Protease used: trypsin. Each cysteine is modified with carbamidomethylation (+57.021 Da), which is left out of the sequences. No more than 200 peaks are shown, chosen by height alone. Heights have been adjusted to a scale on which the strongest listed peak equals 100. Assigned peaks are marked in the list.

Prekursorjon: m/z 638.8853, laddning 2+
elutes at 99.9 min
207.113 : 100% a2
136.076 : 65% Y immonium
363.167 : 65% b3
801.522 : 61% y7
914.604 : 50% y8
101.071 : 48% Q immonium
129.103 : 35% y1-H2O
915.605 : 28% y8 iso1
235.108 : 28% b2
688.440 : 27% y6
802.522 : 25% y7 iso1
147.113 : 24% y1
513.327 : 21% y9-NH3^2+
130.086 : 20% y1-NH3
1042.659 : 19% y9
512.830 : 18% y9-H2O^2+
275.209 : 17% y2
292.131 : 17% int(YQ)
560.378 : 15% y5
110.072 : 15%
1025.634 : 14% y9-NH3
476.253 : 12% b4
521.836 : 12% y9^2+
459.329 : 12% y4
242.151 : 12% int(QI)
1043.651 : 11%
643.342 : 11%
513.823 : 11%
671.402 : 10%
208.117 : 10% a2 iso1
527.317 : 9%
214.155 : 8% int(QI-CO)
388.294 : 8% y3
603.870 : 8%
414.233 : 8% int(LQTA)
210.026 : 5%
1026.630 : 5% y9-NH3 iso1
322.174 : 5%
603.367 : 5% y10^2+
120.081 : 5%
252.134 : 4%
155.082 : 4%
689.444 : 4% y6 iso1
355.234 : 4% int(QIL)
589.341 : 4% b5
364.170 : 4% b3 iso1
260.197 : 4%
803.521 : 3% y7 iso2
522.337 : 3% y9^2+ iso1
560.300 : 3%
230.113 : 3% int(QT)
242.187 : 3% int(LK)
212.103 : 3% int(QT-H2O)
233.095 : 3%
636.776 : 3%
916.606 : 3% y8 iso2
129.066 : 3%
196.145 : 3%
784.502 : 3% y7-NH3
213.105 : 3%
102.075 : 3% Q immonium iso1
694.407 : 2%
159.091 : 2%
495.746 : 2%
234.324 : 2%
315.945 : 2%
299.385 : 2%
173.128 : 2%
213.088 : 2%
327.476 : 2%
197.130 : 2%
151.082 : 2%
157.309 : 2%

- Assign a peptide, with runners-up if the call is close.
  1. AYQILQTALKK, 99%

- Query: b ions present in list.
  b2, b3, b4 and b5.

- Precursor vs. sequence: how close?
  Theoretical m/z = 638.8848, thus error = +0.8 ppm.

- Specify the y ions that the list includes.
  y1, y2, y3, y4, y5, y6, y7, y8, y9 and y10.

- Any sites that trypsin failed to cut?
  Uncut after K10; total 1.